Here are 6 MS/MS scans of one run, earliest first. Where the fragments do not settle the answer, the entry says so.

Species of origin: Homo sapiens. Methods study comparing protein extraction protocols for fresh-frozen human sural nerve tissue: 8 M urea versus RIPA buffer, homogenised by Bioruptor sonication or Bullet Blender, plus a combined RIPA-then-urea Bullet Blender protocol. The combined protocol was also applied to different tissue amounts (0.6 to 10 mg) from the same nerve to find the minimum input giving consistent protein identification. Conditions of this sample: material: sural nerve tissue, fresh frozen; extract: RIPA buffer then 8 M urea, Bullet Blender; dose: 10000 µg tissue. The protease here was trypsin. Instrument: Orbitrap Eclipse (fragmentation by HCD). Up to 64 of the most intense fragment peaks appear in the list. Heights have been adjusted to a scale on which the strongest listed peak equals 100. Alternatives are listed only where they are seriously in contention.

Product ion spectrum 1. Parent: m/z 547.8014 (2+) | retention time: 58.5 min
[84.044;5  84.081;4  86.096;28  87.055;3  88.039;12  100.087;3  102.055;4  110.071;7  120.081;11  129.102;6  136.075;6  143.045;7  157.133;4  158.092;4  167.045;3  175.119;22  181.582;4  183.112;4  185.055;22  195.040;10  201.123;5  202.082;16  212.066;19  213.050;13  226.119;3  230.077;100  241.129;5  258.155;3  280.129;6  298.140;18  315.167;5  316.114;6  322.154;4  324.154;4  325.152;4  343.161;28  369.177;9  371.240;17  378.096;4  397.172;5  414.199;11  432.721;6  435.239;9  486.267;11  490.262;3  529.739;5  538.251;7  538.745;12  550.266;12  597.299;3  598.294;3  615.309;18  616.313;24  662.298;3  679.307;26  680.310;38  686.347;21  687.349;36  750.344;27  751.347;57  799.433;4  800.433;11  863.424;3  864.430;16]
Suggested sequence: unassigned

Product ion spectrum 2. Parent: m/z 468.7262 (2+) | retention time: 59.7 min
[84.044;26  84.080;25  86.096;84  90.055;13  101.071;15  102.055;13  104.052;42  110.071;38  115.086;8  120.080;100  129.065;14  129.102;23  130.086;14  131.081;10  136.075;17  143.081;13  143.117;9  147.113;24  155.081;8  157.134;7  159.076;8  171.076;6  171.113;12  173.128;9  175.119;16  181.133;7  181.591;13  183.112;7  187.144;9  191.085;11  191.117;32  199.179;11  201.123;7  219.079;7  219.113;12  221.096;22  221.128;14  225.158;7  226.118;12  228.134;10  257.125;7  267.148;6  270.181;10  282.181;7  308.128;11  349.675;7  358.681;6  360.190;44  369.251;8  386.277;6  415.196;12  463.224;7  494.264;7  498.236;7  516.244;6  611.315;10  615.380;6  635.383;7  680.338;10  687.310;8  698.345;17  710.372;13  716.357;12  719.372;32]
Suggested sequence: AGAGSATLSMA [secure, 99%]
Share of listed intensity explained: 28% | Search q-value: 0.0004 | Protein match: Malate dehydrogenase, mitochondrial (MDH2, P40926)
Assigned peaks:
90.055: y1
221.096: y2
308.128: y3
680.338: y7
129.065: b2
257.125: b4
415.196: b6
516.244: b7
716.357: b9
498.236: b7-H2O
611.315: b8-H2O
698.345: b9-H2O
101.071: a2
86.096: imm(L/I)
104.052: imm(M)

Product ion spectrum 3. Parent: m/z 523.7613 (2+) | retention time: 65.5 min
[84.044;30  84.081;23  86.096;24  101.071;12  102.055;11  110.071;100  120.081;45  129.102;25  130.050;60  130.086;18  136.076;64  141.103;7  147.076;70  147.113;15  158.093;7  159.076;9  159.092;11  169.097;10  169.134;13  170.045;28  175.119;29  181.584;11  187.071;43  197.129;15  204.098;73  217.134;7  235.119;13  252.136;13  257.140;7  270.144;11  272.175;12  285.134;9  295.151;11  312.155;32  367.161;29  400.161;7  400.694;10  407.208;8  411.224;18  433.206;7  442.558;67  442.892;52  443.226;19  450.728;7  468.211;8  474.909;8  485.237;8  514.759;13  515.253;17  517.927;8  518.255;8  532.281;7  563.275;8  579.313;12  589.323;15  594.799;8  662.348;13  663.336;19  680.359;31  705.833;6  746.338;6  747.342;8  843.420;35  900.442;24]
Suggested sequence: VPVDPATYGQ [secure, 99%]
Share of listed intensity explained: 47% | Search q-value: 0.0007
Assigned peaks:
147.076: y1
204.098: y2
367.161: y3
468.211: y4
197.129: b2
411.224: b4
579.313: b6
680.359: b7
843.420: b8
900.442: b9
130.050: y1-NH3
187.071: y2-NH3
662.348: b7-H2O
169.134: a2
514.759: prec-H2O²⁺
515.253: prec-NH3²⁺
252.136: PAT-H2O internal
270.144: PAT internal
312.155: PVD internal
433.206: PATY internal
84.044: imm(Q-NH3)
101.071: imm(Q)
136.076: imm(Y)

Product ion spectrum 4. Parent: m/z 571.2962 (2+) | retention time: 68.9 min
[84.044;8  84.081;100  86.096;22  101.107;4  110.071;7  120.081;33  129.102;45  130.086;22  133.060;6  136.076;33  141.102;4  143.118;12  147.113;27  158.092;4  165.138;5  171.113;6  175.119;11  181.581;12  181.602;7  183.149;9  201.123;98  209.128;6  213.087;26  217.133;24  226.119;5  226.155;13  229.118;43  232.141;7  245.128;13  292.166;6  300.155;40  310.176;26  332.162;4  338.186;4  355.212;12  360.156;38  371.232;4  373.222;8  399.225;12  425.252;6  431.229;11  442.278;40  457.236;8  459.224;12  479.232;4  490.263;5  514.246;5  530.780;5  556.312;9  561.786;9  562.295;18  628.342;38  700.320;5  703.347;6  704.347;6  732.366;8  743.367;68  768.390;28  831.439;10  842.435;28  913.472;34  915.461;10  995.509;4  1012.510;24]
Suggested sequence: DIAVDGEPLGR [secure, 99%]
Share of listed intensity explained: 44% | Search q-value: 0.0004 | Protein match: Peptidyl-prolyl cis-trans isomerase A (PPIA, P62937)
Assigned peaks:
175.119: y1
232.141: y2
442.278: y4
628.342: y6
743.367: y7
842.435: y8
913.472: y9
457.236: y9²⁺
229.118: b2
300.155: b3
399.225: b4
514.246: b5
700.320: b7
158.092: y1-NH3
425.252: y4-NH3
201.123: a2
562.295: prec-H2O²⁺
143.118: AV-CO internal
171.113: AV internal
84.044: imm(E-H2O)
86.096: imm(L/I)

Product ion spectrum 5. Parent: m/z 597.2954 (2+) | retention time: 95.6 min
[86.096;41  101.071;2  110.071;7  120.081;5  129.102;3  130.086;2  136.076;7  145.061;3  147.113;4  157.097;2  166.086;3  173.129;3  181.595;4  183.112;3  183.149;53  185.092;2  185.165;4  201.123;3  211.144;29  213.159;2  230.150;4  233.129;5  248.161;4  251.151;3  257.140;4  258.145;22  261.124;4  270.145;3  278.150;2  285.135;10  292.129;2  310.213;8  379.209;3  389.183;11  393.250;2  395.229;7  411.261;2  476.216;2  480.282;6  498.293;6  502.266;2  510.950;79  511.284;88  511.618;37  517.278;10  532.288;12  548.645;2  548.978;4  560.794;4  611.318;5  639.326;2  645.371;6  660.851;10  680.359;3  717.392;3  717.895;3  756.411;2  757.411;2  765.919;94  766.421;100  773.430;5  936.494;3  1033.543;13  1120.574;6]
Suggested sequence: VPVDPATYGQF [outside chance, 30%]
Assigned peaks:
166.086: y1
680.359: b7
101.071: imm(Q)
120.081: imm(F)
136.076: imm(Y)

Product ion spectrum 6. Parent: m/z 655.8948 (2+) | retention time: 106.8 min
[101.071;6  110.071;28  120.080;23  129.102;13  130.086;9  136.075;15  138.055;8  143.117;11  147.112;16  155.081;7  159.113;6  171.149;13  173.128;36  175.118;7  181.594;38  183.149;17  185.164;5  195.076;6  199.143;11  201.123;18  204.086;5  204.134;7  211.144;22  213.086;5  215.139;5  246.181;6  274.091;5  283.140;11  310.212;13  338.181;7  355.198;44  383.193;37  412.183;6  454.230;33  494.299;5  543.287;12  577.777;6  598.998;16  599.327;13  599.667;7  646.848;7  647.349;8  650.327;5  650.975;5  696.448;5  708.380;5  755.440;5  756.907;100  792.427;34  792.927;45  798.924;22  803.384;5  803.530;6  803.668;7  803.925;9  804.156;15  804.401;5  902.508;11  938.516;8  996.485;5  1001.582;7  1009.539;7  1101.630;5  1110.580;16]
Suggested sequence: PLVVFVLGGPGAGK [probable, 90%]
Share of listed intensity explained: 17% | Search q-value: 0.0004 | Protein match: UMP-CMP kinase (CMPK1, P30085)
Assigned peaks:
147.112: y1
204.134: y2
543.287: y7
755.440: y9
902.508: y10
1001.582: y11
211.144: b2
310.212: b3
129.102: y1-H2O
130.086: y1-NH3
183.149: a2
120.080: imm(F)